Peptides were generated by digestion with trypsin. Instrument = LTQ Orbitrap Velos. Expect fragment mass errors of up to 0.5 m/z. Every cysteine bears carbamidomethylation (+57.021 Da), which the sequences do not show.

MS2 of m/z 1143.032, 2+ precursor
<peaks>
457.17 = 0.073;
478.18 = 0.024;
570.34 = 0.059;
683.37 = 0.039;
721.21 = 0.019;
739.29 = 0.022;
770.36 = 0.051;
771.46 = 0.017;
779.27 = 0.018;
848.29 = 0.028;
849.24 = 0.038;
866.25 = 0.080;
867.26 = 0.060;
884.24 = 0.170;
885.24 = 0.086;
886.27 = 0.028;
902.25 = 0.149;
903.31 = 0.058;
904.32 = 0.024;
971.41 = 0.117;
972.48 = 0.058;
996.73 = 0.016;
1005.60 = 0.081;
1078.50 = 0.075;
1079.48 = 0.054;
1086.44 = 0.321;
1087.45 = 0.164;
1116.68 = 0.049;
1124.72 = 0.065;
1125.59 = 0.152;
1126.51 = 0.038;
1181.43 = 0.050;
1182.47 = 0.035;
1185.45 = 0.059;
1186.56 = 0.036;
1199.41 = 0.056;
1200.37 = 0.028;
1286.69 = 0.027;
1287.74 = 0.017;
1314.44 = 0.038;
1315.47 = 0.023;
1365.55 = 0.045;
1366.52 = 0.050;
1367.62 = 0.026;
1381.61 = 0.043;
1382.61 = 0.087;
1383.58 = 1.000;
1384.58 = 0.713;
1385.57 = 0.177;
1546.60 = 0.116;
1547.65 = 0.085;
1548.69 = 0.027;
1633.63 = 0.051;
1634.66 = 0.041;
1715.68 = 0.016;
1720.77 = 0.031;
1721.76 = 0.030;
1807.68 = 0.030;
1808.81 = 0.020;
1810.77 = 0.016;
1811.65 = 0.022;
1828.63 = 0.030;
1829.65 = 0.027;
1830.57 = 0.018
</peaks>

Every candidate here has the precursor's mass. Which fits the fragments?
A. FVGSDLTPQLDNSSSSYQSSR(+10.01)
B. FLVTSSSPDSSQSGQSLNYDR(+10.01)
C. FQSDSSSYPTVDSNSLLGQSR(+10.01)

The answer is C. Per candidate, the matched b and y ions number 2 for A, 0 for B and 23 for C.

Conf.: confident, 99%
Assigned peaks:
- y4, 457.17
- b4, 478.18
- y5, 570.34
- y6, 683.37
- b7-H2O, 721.21
- b7, 739.29
- y7, 770.36
- y7 M+1, 771.46
- b8-H2O, 884.24
- b8, 902.25
- b8 M+1, 903.31
- y9, 971.41
- y9 M+1, 972.48
- y19^2, 1005.60
- y10, 1086.44
- y10 M+1, 1087.45
- b11-H2O, 1181.43
- y11, 1185.45
- y11 M+1, 1186.56
- b11, 1199.41
- b11 M+1, 1200.37
- y12, 1286.69
- y12 M+1, 1287.74
- b12, 1314.44
- b12 M+1, 1315.47
- y13-H2O, 1365.55
- y13-NH3, 1366.52
- y13-NH3 M+1, 1367.62
- y13, 1383.58
- y13 M+1, 1384.58
- y14, 1546.60
- y14 M+1, 1547.65
- y15, 1633.63
- y15 M+1, 1634.66
- b16, 1715.68
- y16, 1720.77
- y16 M+1, 1721.76
- y17, 1807.68
- y17 M+1, 1808.81
- b17-H2O, 1810.77
- b17-NH3, 1811.65
- b17, 1828.63
- b17 M+1, 1829.65